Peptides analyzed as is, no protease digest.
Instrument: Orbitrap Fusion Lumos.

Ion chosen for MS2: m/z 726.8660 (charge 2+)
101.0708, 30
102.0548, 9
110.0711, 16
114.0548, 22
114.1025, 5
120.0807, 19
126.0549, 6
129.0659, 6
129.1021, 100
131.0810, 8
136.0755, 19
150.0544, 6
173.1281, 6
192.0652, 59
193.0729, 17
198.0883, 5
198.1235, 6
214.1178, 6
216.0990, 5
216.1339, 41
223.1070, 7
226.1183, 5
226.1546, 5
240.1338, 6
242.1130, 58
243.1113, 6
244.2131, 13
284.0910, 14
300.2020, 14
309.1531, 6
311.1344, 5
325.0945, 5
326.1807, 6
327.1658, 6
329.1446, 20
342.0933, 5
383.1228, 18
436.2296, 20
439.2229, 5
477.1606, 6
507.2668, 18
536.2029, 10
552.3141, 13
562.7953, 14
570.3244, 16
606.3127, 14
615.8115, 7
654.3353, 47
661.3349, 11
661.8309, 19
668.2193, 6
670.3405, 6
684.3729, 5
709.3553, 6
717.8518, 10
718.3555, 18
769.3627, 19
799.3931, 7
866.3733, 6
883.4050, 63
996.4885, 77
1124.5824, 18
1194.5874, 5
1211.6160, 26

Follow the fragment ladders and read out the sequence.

Precursor m/z 726.8660, charge 2+, neutral mass 1451.717 Da.

y series, reading in from the C-terminus, initial value water plus a proton (19.018):
y2 223.1070: +204.0892 = possibly F + G
y4 436.2296: +213.1226 = possibly G + R, or N + V
y5 507.2668: +71.0372 = A
y6 654.3353: +147.0685 = F
y7 769.3627: +115.0274 = D
y8 883.4050: +114.0423 = N
y9 996.4885: +113.0835 = L/I
y10 1124.5824: +128.0939 = K
y11 1211.6160: +87.0336 = S
Final y -> MH+: 241.11 = residues not identified by this step

Series: b; read from: N-terminus; start: a proton (1.007):
b1 114.0548: +113.0475 = A with the terminal +42.01
b2 242.1130: +128.0582 = Q
b3 329.1446: +87.0316 = S
b5 570.3244: +241.1798 = possibly K + L/I
b6 684.3729: +114.0485 = N
b7 799.3931: +115.0202 = D

That gives [+42.0106]-AQSKLNDFA<gap 213.1226><gap 204.0892>; these steps do not settle the rest. Each L may be isoleucine.

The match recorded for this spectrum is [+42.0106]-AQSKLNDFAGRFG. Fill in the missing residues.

Gap 213.1226 -> GR (213.123)
Gap 204.0892 -> FG (204.090)
The peptide's calculated mass is 1451.716 Da.

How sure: confident
Fragment matches:
223.1070,y2
436.2296,y4
507.2668,y5
654.3353,y6
769.3627,y7
883.4050,y8
996.4885,y9
1124.5824,y10
562.7953,y10^2+
1211.6160,y11
606.3127,y11^2+
670.3405,y12^2+
114.0548,b1
242.1130,b2
329.1446,b3
570.3244,b5
684.3729,b6
799.3931,b7
615.8115,b11^2+
866.3733,y8-17
1194.5874,y11-17
661.3349,y12-18^2+
661.8309,y12-17^2+
311.1344,b3-18
552.3141,b5-18
214.1178,a2
717.8518,precursor-18^2+
718.3555,precursor-17^2+
129.0659,int AG
198.0883,int QS-18
198.1235,int SK-18
216.0990,int QS
216.1339,int SK
101.0708,Imm-Q
120.0807,Imm-F